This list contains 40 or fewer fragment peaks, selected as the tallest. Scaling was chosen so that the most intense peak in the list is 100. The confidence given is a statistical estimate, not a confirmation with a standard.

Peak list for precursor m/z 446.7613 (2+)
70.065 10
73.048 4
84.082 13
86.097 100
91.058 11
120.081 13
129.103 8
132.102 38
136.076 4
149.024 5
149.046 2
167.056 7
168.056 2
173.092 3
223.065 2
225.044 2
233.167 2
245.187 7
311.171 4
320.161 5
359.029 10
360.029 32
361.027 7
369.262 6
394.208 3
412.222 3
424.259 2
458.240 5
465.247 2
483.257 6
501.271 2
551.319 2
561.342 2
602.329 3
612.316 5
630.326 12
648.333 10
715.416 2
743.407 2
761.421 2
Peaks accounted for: 132.102 y1; 245.187 y2; 501.271 b5; 648.333 b6; 761.421 b7; 311.171 b3-H2O; 412.222 b4-H2O; 483.257 b5-H2O; 630.326 b6-H2O; 743.407 b7-H2O; 173.092 a2; 320.161 internal TAF; 84.082 imm. K-NH3; 86.097 imm. L/I; 120.081 imm. F
Ranking:
- EAKTAFLL - medium, 75%

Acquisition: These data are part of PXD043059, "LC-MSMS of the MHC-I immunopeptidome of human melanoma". The sample under study is from Homo sapiens. Sample conditions: extract: MHC class I immunoprecipitated peptides. Note that the peptides were measured with no protease digestion. For these measurements the instrument was orbitrap.